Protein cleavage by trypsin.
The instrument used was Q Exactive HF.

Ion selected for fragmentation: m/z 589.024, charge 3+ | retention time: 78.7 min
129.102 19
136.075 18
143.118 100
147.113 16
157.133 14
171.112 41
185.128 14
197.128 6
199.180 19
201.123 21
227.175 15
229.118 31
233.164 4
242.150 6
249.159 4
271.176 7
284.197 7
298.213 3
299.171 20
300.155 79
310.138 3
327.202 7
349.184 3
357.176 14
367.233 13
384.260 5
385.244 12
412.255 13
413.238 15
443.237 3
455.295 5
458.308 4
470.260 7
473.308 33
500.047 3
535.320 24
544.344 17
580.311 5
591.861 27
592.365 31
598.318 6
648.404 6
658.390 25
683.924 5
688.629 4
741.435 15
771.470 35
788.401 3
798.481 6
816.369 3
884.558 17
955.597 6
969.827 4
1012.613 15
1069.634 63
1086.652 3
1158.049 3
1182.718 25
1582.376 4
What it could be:
- GIIDAILGGAILNAPTKK - 99%
Intensity explained: 85%
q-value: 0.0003
Observed mass: 1764.050 Da
Order taken from the database: G1-I2, P15-K17
Assigned peaks:
y1 147.113
y4 473.308
y5 544.344
y6 658.390
y7 771.470
y8 884.558
y9 955.597
y10 1012.613
y11 1069.634
y11 2+ 535.320
y12 1182.718
y12 2+ 591.861
y13 2+ 648.404
y14 2+ 683.924
y15 2+ 741.435
b2 171.112
b3 284.197
b5 470.260
y1-H2O 129.102
y4-H2O 455.295
a2 143.118
AI-CO internal 157.133
AI internal 185.128
II-CO internal 199.180
ID-CO internal 201.123
II internal 227.175
ID internal 229.118
GAI internal 242.150
AIL internal 298.213
LNA internal 299.171
IDA internal 300.155
PTK internal 327.202
AILN internal 412.255
IIDA internal 413.238
y12 2+ isotope 592.365